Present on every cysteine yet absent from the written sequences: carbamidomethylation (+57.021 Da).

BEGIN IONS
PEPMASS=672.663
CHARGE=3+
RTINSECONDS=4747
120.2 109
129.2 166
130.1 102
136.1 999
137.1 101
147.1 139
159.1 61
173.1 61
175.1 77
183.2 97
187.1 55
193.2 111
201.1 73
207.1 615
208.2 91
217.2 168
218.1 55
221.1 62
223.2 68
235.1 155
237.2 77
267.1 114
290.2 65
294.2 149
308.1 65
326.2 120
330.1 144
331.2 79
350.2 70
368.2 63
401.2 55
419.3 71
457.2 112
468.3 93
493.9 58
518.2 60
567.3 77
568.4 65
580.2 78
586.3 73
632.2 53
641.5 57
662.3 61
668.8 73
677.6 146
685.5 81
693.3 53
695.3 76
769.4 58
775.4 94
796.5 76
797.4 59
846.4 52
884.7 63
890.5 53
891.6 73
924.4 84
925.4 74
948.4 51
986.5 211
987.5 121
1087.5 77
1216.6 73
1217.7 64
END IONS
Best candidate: AYSELVHETPGFVEYFK
Confidence: 0.99
Elemental formula: C96H134N20O28
Monoisotopic mass: 2014.9676 Da
Intensity explained: 52%
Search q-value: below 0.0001
Organism: Mycolicibacterium smegmatis
Residues the ladder does not order: A1-Y2, S3-V6, P10-F12
Peaks accounted for:
imm Y	136.1
a2+	207.1
y8+	986.5
b2-H2O+	217.2
y1-H2O+	129.2
b2+	235.1
y2+	294.2
y11++	677.6
y1+	147.1
y8+ isotope	987.5
y3+	457.2
imm F	120.2
y5+	685.5
y9+	1087.5
y4+	586.3
y10+	1216.6
y15++	891.6
y10+ isotope	1217.7
y8++	493.9

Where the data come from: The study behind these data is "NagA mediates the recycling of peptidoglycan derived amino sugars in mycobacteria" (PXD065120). The origin of the sample is Mycolicibacterium smegmatis. Recorded for this sample: material: whole cells; medium: Middlebrook 7H9; time: mid-exponential phase (OD600 0.8); genotype: wild type. Protease: trypsin. The mass spectrometer was Orbitrap Fusion. The fragment scans are low resolution (about ±0.5 m/z).